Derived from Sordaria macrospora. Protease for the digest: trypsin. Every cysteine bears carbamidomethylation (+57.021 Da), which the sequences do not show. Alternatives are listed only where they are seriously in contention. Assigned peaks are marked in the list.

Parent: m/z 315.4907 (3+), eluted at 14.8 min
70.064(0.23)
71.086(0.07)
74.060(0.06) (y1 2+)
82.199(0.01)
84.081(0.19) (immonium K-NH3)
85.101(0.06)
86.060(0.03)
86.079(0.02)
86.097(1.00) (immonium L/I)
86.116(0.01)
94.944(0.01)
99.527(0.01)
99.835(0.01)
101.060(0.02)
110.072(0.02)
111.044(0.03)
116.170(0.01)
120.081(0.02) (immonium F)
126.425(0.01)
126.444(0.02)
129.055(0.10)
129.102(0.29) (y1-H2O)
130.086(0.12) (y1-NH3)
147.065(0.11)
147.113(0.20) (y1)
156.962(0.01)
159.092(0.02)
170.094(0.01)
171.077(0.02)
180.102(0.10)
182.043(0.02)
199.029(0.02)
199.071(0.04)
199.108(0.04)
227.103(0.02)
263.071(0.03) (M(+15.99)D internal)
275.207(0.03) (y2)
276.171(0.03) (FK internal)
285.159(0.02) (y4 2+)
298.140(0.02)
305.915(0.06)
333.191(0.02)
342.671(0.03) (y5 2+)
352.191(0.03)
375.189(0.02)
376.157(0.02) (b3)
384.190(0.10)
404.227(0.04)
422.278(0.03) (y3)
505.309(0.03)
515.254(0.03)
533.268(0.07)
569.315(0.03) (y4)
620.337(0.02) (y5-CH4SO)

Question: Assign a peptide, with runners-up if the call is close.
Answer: LM(+15.99)DM(+15.99)FKK
Chance of being right: 99%
Other contenders: n/a

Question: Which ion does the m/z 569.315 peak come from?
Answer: The m/z 569.315 peak is y4, meaning the last 4 residues (MFKK), charge 1+.

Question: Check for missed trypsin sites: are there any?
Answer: Yes, 1: after K6.